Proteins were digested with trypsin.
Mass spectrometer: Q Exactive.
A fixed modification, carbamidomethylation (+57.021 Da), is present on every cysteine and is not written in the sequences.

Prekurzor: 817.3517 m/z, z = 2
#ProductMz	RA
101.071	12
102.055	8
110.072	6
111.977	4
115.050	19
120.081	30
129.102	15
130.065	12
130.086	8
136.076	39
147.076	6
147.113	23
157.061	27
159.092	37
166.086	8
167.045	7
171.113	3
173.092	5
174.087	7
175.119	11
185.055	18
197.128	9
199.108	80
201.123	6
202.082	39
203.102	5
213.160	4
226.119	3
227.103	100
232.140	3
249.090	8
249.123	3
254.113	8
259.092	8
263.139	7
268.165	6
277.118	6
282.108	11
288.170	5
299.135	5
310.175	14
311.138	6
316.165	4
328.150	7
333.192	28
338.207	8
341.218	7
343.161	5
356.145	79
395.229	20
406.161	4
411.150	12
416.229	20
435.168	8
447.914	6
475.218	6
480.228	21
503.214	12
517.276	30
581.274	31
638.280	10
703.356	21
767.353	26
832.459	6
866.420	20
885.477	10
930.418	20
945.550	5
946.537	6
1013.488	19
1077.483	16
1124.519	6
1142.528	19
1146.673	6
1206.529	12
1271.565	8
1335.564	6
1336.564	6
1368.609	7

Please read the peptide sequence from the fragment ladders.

The 2+ precursor at m/z 817.3517 corresponds to a neutral mass of 1632.689 Da.

y ladder, read from the C-terminal end, beginning with water plus a proton (19.018):
y1 147.113: +128.095 = K
y2 333.192: +186.079 = W
y3 480.228: +147.036 = M(+15.99)
y4 581.274: +101.046 = T
y5 767.353: +186.079 = W
y6 930.418: +163.065 = Y
y7 1077.483: +147.065 = F
y8 1206.529: +129.046 = E
y9 1335.564: +129.035 = E
Beyond the last y ion, up to the whole peptide (MH+): 298.13 = residues not identified by this step

b ladder, starting at 1.007 for a proton, read from the N-terminus:
b2 202.082: +201.075 = a gap consistent with N + S
b3 299.135: +97.053 = P

What the steps support is [201.075 Da]PEEFYWTM[+15.9949]WK; they leave the rest open.

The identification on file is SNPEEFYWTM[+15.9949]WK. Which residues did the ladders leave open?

201.075: SN, 201.075 by calculation
Total: 1632.692 Da calculated, 1632.689 Da from the precursor.

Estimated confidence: near certain
Fragment annotation: {"147.11": "y1", "333.19": "y2", "480.23": "y3", "581.27": "y4", "767.35": "y5", "930.42": "y6", "1077.48": "y7", "1206.53": "y8", "1335.56": "y9", "202.08": "b2", "299.14": "b3", "129.10": "y1-H2O", "130.09": "y1-NH3", "316.17": "y2-NH3", "416.23": "y3-CH4SO", "517.28": "y4-CH4SO", "703.36": "y5-CH4SO", "866.42": "y6-CH4SO", "1013.49": "y7-CH4SO", "1142.53": "y8-CH4SO", "1271.57": "y9-CH4SO", "185.06": "b2-NH3", "282.11": "b3-NH3", "411.15": "b4-NH3", "174.09": "a2", "356.15": "int(PEE)", "406.16": "int(EEF)", "435.17": "int(WTM[+15.9949])", "503.21": "int(PEEF)", "102.06": "immonium E", "120.08": "immonium F", "136.08": "immonium Y", "159.09": "immonium W", "1336.56": "y9 iso1"}